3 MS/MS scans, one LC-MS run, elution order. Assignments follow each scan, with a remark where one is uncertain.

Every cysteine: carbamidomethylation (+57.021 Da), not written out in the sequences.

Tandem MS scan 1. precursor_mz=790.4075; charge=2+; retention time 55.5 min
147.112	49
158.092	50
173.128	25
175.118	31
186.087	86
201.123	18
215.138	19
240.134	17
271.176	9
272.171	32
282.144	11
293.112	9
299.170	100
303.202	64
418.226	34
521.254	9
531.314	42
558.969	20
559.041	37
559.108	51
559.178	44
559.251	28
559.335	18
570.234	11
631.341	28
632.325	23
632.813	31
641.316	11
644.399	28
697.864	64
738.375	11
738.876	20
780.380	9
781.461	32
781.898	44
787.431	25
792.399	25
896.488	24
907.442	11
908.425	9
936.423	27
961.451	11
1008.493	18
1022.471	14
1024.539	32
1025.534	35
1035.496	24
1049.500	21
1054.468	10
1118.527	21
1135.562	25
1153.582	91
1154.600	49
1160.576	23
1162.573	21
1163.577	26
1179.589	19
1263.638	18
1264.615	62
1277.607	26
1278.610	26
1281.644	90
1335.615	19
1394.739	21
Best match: NALQQEN(deam)HIIDGVK - 85% or NALQQ(deam)ENHIIDGVK - 10%
These differ only in where the modification sits.
Chemical formula: C67H110N20O24; Monoisotopic mass: 1578.8002 Da; Matched intensity: 63%
Ions assigned, assuming the first: 147.112: y1 | 158.092: a2 | 186.087: b2 | 271.176: a3 | 282.144: b3-NH3 | 299.170: b3 | 303.202: y3 | 418.226: y4 | 531.314: y5 | 632.325: y11-H2O 2+ | 632.813: y11-NH3 2+ | 641.316: y11 2+ | 644.399: y6 | 697.864: y12 2+ | 781.461: y7 | 781.898: precursor-NH3 2+ | 896.488: y8 | 908.425: a8 | 936.423: b8 | 1008.493: y9-NH3 | 1025.534: y9 | 1049.500: b9 | 1135.562: y10-H2O | 1153.582: y10 | 1162.573: b10 | 1163.577: b10 M+1 | 1263.638: y11-H2O | 1264.615: y11-NH3 | 1277.607: b11 | 1278.610: b11 M+1 | 1281.644: y11 | 1394.739: y12

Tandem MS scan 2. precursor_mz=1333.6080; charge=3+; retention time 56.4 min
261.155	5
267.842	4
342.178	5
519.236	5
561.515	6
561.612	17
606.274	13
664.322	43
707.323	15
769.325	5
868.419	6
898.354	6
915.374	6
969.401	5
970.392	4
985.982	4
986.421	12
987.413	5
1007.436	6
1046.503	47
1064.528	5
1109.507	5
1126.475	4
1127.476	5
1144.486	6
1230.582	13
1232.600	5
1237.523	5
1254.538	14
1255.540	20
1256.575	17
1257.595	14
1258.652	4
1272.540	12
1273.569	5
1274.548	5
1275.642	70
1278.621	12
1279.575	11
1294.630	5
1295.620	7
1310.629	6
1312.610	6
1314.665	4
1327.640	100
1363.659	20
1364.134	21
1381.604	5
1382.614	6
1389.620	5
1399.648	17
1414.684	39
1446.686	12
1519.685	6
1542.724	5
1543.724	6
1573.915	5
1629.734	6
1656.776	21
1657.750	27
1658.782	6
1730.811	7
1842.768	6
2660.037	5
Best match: NVQQDNSEAGTQPQVQTDAQQTSQSPPSPELTSEENK via the M+1 peak - 45% or NVQQDNSEAGTQPQVQ(deam)TDAQQTSQSPPSPELTSEENK - 10% or NVQQDNSEAGTQPQVQTDAQ(deam)QTSQSPPSPELTSEENK - 10% or NVQQDNSEAGTQPQ(deam)VQTDAQQTSQSPPSPELTSEENK - 10% or another sequence or form - 25%
Ions assigned, assuming the first: 261.155: y2 | 342.178: b3 | 519.236: y4 | 606.274: y5 | 664.322: y12 2+ | 707.323: y6 | 769.325: b7-NH3 | 898.354: b8-NH3 | 915.374: b8 | 969.401: b9-NH3 | 986.421: b9 | 1046.503: y9 | 1126.475: b11-H2O | 1127.476: b11-NH3 | 1144.486: b11 | 1230.582: y11 | 1254.538: b12-H2O | 1255.540: b12-NH3 | 1272.540: b12 | 1310.629: y12-NH3 | 1327.640: y12 | 1363.659: y25 2+ | 1414.684: y13 | 1542.724: y14 | 1543.724: y14 M+1 | 1629.734: y15 | 1730.811: y16

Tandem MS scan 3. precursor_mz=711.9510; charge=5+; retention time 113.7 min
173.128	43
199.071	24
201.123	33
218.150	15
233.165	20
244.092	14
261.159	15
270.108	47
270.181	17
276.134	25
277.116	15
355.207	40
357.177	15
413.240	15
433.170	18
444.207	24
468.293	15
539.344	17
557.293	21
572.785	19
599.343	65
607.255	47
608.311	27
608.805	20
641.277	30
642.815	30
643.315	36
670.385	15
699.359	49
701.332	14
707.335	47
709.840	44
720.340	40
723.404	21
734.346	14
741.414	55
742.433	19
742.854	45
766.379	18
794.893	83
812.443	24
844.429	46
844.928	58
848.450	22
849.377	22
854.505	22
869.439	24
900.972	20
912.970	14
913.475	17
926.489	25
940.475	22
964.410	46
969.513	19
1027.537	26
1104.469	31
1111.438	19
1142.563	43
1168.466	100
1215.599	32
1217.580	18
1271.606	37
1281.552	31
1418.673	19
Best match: (ac)-FQSSAVMALQEASEAYLVGLFEDTNLCAIHAK - 90%
Chemical formula: C157H243N39O51S2; Monoisotopic mass: 3554.7062 Da; Matched intensity: 35%
Ions assigned: 201.123: y2-NH3 | 218.150: y2 | 270.181: LVG internal | 355.207: y3 | 444.207: DTNL internal | 468.293: y4 | 699.359: y6 | 701.332: y12-NH3 2+ | 709.840: y12 2+ | 766.379: y13 2+ | 794.893: y14 2+ | 812.443: y7 | 844.429: y15 2+ | 844.928: y15 2+ M+1 | 900.972: y16 2+ | 926.489: y8 | 1027.537: y9 | 1142.563: y10 | 1217.580: y22-NH3 2+ | 1271.606: y11 | 1418.673: y12

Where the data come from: The biological material was derived from Homo sapiens. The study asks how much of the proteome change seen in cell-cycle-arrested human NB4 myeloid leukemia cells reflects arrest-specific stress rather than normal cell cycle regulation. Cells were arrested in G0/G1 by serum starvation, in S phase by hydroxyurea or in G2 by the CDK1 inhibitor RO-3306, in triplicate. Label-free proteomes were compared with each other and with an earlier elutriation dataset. The sample: strain: NB4; material: cells; medium: RPMI-1640; method: label-free nanoLC-MS/MS, Q Exactive, Top10 HCD. Peptides were generated by digestion with trypsin. Fragmented by HCD.